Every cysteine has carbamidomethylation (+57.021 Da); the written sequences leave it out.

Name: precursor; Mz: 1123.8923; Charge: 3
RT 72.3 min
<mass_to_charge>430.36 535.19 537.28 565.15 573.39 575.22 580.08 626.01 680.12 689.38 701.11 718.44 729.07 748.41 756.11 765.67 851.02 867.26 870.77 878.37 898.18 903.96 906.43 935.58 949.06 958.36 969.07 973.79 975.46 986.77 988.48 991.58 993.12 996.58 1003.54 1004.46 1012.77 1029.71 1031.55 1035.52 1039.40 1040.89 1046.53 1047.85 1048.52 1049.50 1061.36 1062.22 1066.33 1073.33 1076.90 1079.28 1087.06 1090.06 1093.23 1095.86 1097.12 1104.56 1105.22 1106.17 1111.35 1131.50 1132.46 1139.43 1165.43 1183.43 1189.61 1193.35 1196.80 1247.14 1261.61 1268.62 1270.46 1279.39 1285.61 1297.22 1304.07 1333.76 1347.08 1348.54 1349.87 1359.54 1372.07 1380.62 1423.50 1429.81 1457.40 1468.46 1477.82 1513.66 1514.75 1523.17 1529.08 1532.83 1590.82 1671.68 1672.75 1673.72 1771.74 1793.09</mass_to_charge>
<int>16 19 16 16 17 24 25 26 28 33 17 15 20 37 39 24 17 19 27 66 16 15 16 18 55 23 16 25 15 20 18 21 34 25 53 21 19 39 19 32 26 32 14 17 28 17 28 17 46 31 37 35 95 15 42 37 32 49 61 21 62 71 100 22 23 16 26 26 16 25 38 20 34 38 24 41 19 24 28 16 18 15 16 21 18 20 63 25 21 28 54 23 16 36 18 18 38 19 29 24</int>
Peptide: AIEAGADHIDTAISSFAWGTSHPGTESMVAALR
Match confidence: probable
Modified residues: none; Chemical formula: C146H225N41O49S; Matched intensity: 12%; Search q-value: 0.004; Order not fixed by the main ion series: A1-E3, A4-D7, H8-I9, D10-A12, S14-W18, T20-S21, P23-V29, A30-R33
Interpreted peaks:
| m/z | ion |
|---|---|
| 1131.50 | y_11 |
| 878.37 | b_9 |
| 1532.83 | b_31-H2O^2 |
| 1513.66 | y_15 |
| 1165.43 | b_12 |
| 729.07 | y_14^2 |
| 1268.62 | y_12 |
| 1529.08 | y_30^2 |
| 430.36 | y_4 |
| 1372.07 | y_26^2 |
| 975.46 | b_10-H2O |
| 1046.53 | y_20^2 |

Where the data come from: Experimental condition: organism: Azotobacter chroococcum; strain: NCIMB 8003; material: cells. Digest: trypsin. MS/MS on Orbitrap Fusion, fragmentation by CID. Fragment tolerance: 0.5 m/z.